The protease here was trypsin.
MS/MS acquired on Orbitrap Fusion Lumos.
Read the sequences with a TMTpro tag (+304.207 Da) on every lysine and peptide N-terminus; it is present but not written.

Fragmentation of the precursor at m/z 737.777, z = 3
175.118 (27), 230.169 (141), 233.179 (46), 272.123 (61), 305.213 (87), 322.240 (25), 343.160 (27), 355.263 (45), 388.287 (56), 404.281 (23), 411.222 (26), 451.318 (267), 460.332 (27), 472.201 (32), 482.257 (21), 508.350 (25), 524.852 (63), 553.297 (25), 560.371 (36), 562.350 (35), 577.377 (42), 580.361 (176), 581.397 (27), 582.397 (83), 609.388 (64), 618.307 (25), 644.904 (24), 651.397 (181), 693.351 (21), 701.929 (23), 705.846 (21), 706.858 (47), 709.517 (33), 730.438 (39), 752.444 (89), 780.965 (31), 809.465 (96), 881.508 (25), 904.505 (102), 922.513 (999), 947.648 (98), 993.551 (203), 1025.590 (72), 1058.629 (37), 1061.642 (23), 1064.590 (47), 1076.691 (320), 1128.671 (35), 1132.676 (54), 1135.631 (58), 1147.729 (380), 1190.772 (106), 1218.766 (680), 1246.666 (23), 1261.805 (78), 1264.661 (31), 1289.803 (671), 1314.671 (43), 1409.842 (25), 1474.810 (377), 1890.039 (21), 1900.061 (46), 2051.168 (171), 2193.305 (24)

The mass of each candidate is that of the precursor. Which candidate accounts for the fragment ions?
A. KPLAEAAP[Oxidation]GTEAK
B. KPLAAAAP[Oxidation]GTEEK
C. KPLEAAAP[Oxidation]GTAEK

Option C.

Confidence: 0.90
What each peak is:
y1+	451.318
y2+	580.361
y3+	651.397
y4+	752.444
y5+	809.465
y6+	922.513
y7+	993.551
y8+	1064.590
y9+	1135.631
y10+	1264.661
y12+	1474.810
b3+	947.648
b4+	1076.691
b5+	1147.729
b6+	1218.766
b7+	1289.803
b8++	701.929
b9++	730.438
b10++	780.965
y2-H2O+	562.350
y6-H2O+	904.505
y10-H2O+	1246.666
a1+	709.517
a6+	1190.772
a7+	1261.805
internal-EAA	272.123
internal-EAAA	343.160
internal-PLEA	411.222
internal-P[Oxidation]GTAE	472.201
internal-PLEAA	482.257
internal-PLEAAA	553.297
cleaved tag	305.213